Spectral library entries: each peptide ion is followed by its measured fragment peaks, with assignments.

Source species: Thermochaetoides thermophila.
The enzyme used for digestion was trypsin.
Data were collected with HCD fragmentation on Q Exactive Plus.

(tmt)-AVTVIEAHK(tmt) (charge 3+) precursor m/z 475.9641
110.071 73 Imm-H
120.080 25
143.081 21
149.553 22
149.561 15
149.567 11
167.092 15
171.076 23
173.469 12
175.119 38
184.118 11
202.097 17
230.170 78 tag ion
239.094 16
248.180 46
257.171 39 y2(2+)
285.134 18
292.688 12 y3(2+)
307.648 15
313.130 18
345.196 11
365.238 19
373.255 28
376.274 100 y1
400.275 12 b2
419.288 18
433.296 17
443.741 12
457.738 12
462.260 18
466.251 41
472.323 27
473.596 19
481.271 25
482.251 15
483.312 11 b3-18
483.809 25
489.358 16
501.322 47 b3
502.290 12
513.333 51 y2
533.343 11
535.794 26
542.283 18
551.827 35
574.863 12
584.371 38 y3
594.341 17
600.390 75 b4
601.402 16
601.864 12
619.383 67
630.326 11
634.872 20
635.368 22
635.872 38
636.373 41
653.316 12
713.411 22 y4
713.475 25 b5
734.418 59
813.946 11
842.516 28 b6
913.558 12 b7
Assignment confidence: 99%